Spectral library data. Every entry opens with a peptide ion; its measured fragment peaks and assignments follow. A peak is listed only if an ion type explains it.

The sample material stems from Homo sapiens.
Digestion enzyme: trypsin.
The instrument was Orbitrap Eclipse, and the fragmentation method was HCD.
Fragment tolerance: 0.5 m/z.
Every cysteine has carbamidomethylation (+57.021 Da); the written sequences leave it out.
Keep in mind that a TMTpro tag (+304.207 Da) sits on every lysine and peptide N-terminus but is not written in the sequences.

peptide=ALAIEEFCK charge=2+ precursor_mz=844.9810
376.25 43 b1
461.55 24 a2
489.39 70 b2
560.47 100 b3
611.43 52 y2
673.51 49 b4
758.51 51 y3
802.54 29 b5
887.56 27 y4
931.66 100 b6
1016.68 38 y5
1078.80 32 b7
1129.87 39 y6
1200.63 32 y7
1238.62 36 b8
Confidence: 0.99